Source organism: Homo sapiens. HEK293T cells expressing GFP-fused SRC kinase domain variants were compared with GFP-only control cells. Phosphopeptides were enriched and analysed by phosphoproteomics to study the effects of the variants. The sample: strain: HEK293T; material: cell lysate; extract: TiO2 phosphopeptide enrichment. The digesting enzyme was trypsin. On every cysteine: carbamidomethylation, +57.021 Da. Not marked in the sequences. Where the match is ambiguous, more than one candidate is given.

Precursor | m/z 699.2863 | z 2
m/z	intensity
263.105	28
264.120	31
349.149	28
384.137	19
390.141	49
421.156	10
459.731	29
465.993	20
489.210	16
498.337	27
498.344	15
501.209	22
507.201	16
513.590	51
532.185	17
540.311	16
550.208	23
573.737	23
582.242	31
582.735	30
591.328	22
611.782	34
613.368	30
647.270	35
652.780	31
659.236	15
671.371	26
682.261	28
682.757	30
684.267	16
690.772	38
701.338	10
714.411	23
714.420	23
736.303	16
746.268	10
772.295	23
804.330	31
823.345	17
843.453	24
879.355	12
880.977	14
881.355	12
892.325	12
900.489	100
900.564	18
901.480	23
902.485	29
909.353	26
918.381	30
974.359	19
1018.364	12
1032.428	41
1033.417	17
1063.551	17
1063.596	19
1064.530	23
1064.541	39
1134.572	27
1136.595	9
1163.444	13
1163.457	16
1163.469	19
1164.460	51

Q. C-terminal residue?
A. The residue is lysine (K).

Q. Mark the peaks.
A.
y2: 390.141
y3: 489.210
y8(2+): 582.242
precursor-17(2+): 690.772
y5: 804.330
a7: 881.355
b7-17: 892.325
b7: 909.353
y6: 918.381
y7: 1032.428
y8: 1163.457

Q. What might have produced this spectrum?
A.
#1 SFMNNWEVY(+79.97)K (almost certain)

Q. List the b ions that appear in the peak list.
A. b7.

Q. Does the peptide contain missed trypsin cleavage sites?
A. No.